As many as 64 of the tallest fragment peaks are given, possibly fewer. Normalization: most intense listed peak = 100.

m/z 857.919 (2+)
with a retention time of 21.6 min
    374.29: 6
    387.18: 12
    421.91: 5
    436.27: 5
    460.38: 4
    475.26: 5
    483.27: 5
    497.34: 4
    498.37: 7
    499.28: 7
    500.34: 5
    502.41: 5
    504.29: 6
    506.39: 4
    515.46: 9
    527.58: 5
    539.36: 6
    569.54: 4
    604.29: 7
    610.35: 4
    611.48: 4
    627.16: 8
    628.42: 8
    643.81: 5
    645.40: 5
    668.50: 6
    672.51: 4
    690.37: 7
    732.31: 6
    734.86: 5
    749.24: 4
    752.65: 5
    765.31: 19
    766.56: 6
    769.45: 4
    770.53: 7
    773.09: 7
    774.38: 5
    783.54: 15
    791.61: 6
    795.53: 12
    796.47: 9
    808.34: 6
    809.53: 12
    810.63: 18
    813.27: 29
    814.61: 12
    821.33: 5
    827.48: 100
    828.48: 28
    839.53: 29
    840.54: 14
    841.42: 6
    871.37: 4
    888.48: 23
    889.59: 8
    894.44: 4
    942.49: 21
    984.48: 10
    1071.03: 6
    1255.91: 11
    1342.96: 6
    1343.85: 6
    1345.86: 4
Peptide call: TPSSSGQQDPSQQIVR (99%)
PTMs: none
Monoisotopic mass: 1713.8282 Da
Matched intensity: 40%
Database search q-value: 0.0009
Observed mass: 1713.823 Da
Order not shown by the fragments: T1-S5, G6-Q7, P10-Q12, I14-R16
Peak assignments:
387.18,y3
515.46,y4
827.48,y7
942.49,y8
1255.91,y11
460.38,b5
645.40,b7
888.48,b9
497.34,y4-18
498.37,y4-17
809.53,y7-18
627.16,b7-18
871.37,b9-17
828.48,y7 iso1
889.59,b9 iso1

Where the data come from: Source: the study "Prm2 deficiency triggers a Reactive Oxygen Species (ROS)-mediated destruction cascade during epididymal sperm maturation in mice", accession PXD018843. Source organism: Mus musculus. The study asks how loss of protamine 2 causes secondary sperm defects in mice. Epididymal sperm proteomes of Prm2-deficient, heterozygous and wild-type males were compared by label-free quantitative proteomics. Proteins were proteolysed with trypsin. Fragmentation: CID; instrument: LTQ Orbitrap Elite. Expect fragment mass errors of up to 0.5 m/z.